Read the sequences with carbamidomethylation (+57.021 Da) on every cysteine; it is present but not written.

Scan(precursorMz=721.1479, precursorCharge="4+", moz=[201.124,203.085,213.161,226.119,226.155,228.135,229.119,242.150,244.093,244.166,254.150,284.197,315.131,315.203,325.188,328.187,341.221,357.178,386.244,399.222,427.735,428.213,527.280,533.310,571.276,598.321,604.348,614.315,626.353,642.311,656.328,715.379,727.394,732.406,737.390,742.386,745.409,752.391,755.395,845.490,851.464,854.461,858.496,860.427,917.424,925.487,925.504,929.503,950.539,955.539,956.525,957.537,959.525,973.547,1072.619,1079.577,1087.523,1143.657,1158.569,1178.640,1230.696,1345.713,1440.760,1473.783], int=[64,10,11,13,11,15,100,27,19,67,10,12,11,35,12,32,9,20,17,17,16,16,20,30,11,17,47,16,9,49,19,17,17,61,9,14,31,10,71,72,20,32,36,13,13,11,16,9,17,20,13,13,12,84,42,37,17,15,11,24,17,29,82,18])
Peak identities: 244.17 [y2] | 315.20 [y3] | 386.24 [y4] | 533.31 [y5] | 604.35 [y6] | 732.41 [y7] | 845.49 [y8] | 973.55 [y9] | 1072.62 [y10] | 1143.66 [y11] | 1230.70 [y12] | 1345.71 [y13] | 1473.78 [y14] | 737.39 [y14(2+)] | 229.12 [b2] | 328.19 [b3] | 399.22 [b4] | 571.28 [b6] | 642.31 [b7] | 755.40 [b8] | 854.46 [b9] | 925.50 [b10] | 226.16 [y2-18] | 715.38 [y7-17] | 956.53 [y9-17] | 1079.58 [b12-18] | 1178.64 [b13-18] | 201.12 [a2] | 614.32 [a7] | 213.16 [int(IV)] | 228.14 [int(VQ)] | 242.15 [int(LQ)] | 244.09 [int(QD)] | 284.20 [int(AIV)] | 315.13 [int(AGDA)] | 341.22 [int(VLQ)] | 357.18 [int(LQD)] | 957.54 [y9-17 iso1]
Sequences that fit:
1) VEVAGDAIVAATVVLQDSAVQLQAFAAPK, probability 0.99
Molecular formula: C129H213N33O41; Cleavages seen: 21 of 28; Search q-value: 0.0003; Species: Streptomyces rimosus; Measured neutral mass: 2880.562 Da

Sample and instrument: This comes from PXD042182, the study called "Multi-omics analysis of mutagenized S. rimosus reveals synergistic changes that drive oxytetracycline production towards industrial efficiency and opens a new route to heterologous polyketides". Sample species: Streptomyces rimosus subsp. rimosus. Experimental condition: material: cells. For digestion, trypsin was used. Recorded on Q Exactive HF. The software merged each recognised isotope cluster into one peak at charge 1.